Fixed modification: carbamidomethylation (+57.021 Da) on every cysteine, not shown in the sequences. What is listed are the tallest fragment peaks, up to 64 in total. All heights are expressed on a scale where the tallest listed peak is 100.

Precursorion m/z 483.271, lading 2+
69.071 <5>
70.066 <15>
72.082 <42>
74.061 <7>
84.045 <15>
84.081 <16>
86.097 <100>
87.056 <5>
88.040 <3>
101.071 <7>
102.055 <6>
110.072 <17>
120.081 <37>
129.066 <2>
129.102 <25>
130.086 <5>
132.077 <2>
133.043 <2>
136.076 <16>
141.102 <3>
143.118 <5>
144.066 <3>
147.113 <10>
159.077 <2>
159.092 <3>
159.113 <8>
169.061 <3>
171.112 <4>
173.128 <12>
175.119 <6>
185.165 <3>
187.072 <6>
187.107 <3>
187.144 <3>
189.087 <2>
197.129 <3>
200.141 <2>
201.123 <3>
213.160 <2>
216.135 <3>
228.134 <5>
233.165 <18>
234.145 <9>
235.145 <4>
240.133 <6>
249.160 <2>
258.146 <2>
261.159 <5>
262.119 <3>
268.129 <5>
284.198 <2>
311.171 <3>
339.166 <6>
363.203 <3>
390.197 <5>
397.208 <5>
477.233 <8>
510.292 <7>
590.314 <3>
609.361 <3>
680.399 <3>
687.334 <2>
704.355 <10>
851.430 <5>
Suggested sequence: EGVAVLYSK [99%]
PTMs: none
Molecular formula: C44H72N10O14
Matched intensity: 57%
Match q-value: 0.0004
Species: Homo sapiens
Order not shown by the fragments: E1-G2
Peak labels: 72.082 = V immonium, 84.045 = E-H2O immonium, 84.081 = K-NH3 immonium, 86.097 = L/I immonium, 102.055 = a1, 129.102 = y1-H2O, 130.086 = y1-NH3, 136.076 = Y immonium, 143.118 = internal VA-CO, 147.113 = y1, 159.077 = a2, 169.061 = b2-H2O, 171.112 = internal VA, 185.165 = internal VL-CO, 187.072 = b2, 213.160 = internal VL, 216.135 = y2-H2O, 228.134 = internal GVA, 234.145 = y2, 258.146 = a3, 268.129 = b3-H2O, 284.198 = internal AVL, 339.166 = b4-H2O, 397.208 = y3, 510.292 = y4, 609.361 = y5, 680.399 = y6

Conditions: The sample is from Homo sapiens. Conditions of this sample: strain: HEK293T; material: cells; treatment: paclitaxel (mitotic arrest); time: mitosis; medium: DMEM with 10% fetal bovine serum; extract: anti-FLAG immunoprecipitation, in-gel digest. Proteolytic enzyme: trypsin. Setup: Q Exactive HF, HCD.